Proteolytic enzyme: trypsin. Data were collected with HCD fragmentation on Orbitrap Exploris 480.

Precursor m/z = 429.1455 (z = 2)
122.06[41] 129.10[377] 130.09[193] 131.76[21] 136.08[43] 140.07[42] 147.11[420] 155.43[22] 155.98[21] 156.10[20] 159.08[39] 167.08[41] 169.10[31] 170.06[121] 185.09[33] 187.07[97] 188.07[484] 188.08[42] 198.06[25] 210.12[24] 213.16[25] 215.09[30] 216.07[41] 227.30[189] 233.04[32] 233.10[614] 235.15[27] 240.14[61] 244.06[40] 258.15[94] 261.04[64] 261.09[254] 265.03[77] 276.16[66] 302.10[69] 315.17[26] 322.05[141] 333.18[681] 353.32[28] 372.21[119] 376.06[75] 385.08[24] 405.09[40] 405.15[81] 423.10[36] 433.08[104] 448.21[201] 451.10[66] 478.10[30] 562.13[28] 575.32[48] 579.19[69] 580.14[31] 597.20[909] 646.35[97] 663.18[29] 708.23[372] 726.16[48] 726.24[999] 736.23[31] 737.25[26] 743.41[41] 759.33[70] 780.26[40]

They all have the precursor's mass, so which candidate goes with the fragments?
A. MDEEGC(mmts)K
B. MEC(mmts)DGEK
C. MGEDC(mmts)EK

Answer B: MEC(mmts)DGEK.

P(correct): 0.99
Marked peaks:
y1-H2O: 129.10
y1-NH3: 130.09
y1: 147.11
internal GE-CO: 159.08
internal GE: 187.07
a2: 233.10
y2-H2O: 258.15
b2: 261.09
internal C(mmts)D: 265.03
y2: 276.16
internal DGE: 302.10
y3-H2O: 315.17
internal C(mmts)DG: 322.05
y3: 333.18
y4: 448.21
internal EC(mmts)DG: 451.10
y5-H2O: 579.19
y5: 597.20
y6-H2O: 708.23
y6: 726.24